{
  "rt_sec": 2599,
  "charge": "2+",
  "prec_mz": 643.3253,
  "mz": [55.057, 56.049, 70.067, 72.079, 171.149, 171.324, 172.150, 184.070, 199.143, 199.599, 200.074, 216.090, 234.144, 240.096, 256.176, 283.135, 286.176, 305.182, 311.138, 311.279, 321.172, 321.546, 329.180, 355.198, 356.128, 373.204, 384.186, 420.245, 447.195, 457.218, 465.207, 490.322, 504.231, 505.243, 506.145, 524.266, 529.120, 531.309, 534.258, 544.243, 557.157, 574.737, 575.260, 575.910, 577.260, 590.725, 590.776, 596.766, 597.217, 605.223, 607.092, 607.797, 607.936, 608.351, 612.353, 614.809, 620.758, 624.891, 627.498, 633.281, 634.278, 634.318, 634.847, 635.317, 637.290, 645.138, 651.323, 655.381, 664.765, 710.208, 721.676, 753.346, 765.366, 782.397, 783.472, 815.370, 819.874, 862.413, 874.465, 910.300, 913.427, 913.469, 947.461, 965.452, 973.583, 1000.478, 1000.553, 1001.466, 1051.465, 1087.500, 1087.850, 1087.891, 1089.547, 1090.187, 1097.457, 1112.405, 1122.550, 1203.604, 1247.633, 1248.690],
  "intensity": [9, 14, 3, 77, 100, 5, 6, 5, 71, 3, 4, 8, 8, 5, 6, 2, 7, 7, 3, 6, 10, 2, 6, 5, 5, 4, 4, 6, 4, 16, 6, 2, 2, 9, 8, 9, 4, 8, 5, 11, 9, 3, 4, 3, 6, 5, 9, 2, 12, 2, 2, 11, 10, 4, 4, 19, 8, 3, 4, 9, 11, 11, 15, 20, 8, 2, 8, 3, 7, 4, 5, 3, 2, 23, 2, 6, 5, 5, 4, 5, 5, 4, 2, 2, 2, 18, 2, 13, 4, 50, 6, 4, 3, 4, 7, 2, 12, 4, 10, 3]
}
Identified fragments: 913.427: y_8 | 457.218: y_8^2+ | 1000.478: y_9 | 1087.500: y_10 | 544.243: y_10^2+ | 199.143: b_2 | 286.176: b_3 | 373.204: b_4 | 355.198: b_4-H2O | 171.149: a_2 | 634.318: p-H2O^2+ | 329.180: internal-NTI | 72.079: immonium V
ID: VVSSM[+15.9949]FNTISGK [65%]
Observed mass: 1284.636 Da

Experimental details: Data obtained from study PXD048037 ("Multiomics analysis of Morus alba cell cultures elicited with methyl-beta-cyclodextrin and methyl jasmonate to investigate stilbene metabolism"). The sample was prepared from Morus alba. Conditions of this sample: material: suspension culture cells; extract: total protein, phenol extraction, tryptic digest; time: 24 h. The proteins had been digested by trypsin. Fragment spectra were generated by CID and measured on 6550 iFunnel Q-TOF LC/MS.